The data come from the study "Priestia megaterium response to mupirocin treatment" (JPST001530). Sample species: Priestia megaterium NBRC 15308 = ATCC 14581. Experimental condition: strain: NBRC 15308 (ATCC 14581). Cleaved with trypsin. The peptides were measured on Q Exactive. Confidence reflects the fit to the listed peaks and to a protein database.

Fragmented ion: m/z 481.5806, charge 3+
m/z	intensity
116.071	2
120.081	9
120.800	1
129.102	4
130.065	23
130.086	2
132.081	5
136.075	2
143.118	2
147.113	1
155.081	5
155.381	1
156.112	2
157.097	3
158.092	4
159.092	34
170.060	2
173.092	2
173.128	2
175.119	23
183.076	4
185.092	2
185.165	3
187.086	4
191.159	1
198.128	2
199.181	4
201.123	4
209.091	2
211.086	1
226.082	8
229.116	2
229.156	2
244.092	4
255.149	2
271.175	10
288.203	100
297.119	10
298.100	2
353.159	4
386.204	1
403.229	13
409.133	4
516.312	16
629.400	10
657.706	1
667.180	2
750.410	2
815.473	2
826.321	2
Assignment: EANEPSWLLDLR (98%)
Chemical formula: C64H99N17O21; Theoretical neutral mass: 1441.7201 Da; Error: -0.1 ppm; Bond coverage: 6 of 11; Protein: FeS assembly protein SufD (sufD, A0A0B6AN83); Taxon: Priestia megaterium; Measured neutral mass: 1441.720 Da
Assigned peaks:
288.203: y2
159.092: W immonium
175.119: y1
516.312: y4
403.229: y3
629.400: y5
271.175: y2-NH3
297.119: b3-H2O
226.082: int NE-H2O
183.076: b2-H2O
244.092: int NE
201.123: int LD-CO
158.092: y1-NH3
157.097: int PS-CO
185.092: int PS
173.092: a2
229.116: int LD
815.473: y6
298.100: b3-NH3
386.204: y3-NH3